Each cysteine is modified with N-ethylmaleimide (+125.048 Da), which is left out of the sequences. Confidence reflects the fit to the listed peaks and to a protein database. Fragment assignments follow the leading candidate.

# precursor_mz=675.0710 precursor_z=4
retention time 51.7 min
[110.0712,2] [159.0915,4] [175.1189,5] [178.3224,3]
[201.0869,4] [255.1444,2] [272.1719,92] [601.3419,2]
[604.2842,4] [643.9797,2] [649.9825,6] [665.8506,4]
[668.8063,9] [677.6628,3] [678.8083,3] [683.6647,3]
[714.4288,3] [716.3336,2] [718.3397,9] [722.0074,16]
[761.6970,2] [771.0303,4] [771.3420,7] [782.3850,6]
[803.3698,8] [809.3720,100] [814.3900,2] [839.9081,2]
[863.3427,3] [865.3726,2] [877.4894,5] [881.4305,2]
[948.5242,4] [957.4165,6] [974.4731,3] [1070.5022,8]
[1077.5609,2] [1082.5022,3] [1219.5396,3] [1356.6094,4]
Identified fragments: 175.1189 y1 +R; 272.1719 y2 +P; 865.3726 y7; 814.3900 y14^2; 771.3420 b7; 957.4165 b8 +W; 1070.5022 b9 +L; 604.2842 b10^2 +H; 668.8063 b11^2 +E; 718.3397 b12^2 +V; 782.3850 b13^2 +K; 881.4305 b15^2 +PT; 974.4731 b17^2 +AD; 649.9825 b17^3; 683.6647 b18^3 +T; 1082.5022 b19^2 +D; 722.0074 b19^3; 771.0303 b20^3 +F; 809.3720 b21^3 +D; 255.1444 y2-17; 201.0869 AE internal; 110.0712 immonium H; 159.0915 immonium W
Proposed sequence: NRDAEGQWLHEVKPTADTDFDPR 99%
Molecular formula: C116H173N35O40
Calculated monoisotopic mass: 2696.2579 Da
Bonds covered: 15 of 22
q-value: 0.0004
Observed mass: 2696.255 Da
Order taken from the database: N1-Q7, P14-T15

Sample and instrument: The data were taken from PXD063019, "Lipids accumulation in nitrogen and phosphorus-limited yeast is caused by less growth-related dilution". The study covers Yarrowia lipolytica and Rhodotorula toruloides. Experimental condition: strain: IFO0880; material: cells; method: label-free data-dependent acquisition, Orbitrap Fusion Lumos. enzyme=trypsin. Fragmentation mode: HCD.